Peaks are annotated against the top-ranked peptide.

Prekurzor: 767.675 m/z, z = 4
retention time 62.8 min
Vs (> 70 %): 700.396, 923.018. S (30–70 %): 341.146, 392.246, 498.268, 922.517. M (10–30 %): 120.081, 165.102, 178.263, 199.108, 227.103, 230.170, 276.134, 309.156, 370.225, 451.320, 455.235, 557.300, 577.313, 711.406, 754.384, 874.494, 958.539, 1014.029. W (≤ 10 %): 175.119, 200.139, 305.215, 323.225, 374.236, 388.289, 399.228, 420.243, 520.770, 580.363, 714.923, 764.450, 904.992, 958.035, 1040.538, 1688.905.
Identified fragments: 175.119 -> y1 | 305.215 -> whole tag | 309.156 -> PPN internal | 341.146 -> NPE internal | 392.246 -> b1 | 498.268 -> y4 | 700.396 -> b4 | 922.517 -> y14^2 | 923.018 -> y14^2 13C | 958.035 -> y15^2 | 1040.538 -> b7
Interpretation: [+304.2071]-SPPNPENIAPGYSGPLK[+304.2071]EIPPER
Probability correct: 90%
Calculated monoisotopic mass: 3066.6635 Da | Bond coverage: 7 of 22 | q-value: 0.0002 | From protein: Myozenin-2 (Myoz2, Q9JJW5) | Protein's organism: Mus musculus | Precursor neutral mass: 3066.671 Da

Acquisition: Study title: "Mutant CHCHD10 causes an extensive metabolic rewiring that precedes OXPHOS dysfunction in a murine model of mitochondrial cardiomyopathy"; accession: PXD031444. The sample analysed here came from Mus musculus. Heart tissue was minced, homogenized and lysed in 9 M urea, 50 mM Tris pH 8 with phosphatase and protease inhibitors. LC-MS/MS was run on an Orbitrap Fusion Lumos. Conditions of this sample: material: heart. Protein digestion was performed with trypsin. Spectra were acquired by HCD fragmentation; the instrument was Orbitrap Fusion Lumos.